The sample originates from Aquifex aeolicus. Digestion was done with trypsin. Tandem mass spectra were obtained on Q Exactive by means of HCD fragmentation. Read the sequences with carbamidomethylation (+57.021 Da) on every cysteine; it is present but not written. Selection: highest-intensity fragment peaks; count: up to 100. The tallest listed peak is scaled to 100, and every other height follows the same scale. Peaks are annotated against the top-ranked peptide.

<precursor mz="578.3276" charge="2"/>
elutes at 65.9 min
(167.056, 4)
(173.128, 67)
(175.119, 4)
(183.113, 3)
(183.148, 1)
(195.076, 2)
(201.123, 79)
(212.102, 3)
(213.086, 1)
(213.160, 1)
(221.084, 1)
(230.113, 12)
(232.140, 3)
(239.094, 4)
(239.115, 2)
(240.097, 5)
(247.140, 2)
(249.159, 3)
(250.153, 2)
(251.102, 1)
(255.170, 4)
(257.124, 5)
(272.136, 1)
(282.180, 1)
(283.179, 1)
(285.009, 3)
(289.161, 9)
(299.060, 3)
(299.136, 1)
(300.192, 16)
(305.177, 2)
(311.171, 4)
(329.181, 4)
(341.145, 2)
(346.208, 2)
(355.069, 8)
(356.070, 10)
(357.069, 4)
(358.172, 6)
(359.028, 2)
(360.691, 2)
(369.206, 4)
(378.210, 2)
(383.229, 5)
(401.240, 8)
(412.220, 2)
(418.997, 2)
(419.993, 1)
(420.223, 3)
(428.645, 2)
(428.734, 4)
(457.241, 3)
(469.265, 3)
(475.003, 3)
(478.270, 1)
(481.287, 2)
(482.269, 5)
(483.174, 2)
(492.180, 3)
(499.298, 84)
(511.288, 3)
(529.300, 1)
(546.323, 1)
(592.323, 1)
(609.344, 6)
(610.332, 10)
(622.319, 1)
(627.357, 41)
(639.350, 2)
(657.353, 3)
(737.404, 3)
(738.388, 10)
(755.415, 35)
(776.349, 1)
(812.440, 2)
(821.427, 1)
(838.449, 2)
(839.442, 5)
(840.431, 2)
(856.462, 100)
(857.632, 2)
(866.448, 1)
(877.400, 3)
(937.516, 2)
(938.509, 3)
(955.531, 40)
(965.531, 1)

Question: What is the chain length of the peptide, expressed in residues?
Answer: Peptide length = 11 residues.

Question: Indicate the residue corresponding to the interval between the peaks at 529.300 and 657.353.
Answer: Subtraction gives 128.053, which matches the residue mass of glutamine (Q) (128.059).

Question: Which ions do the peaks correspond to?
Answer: y8 (856.462), y5 (499.298), b2 (201.123), a2 (173.128), y6 (627.357), y9 (955.531), y7 (755.415), b3 (300.192), internal TQ (230.113), y6-NH3 (610.332), y7-NH3 (738.388), y3 (289.161), b4 (401.240), internal TQQ (358.172), internal QQ (257.124), y8-NH3 (839.442), y5-NH3 (482.269), b4-H2O (383.229), internal VTQ-H2O (311.171), internal VTQ (329.181), y1 (175.119), y8^2+ (428.734), b2-H2O (183.113), y8-NH3^2+ (420.223), y9-H2O^2+ (469.265), y9-NH3 (938.509), y2 (232.140), internal TQ-H2O (212.102), internal VTQQ (457.241), b6 (657.353), b5-H2O (511.288), y7^2+ (378.210), y9-H2O (937.516), y5^2+ (250.153), b6-H2O (639.350), y8-H2O (838.449), b5 (529.300), y9^2+ (478.270), b3-H2O (282.180), internal LV (213.160), y3-NH3 (272.136)

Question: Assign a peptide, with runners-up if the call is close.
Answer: SLVTQQPLGGR
Assignment confidence: 0.99

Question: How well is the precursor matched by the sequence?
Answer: The error is -0.1 ppm, given a calculated m/z of 578.3277.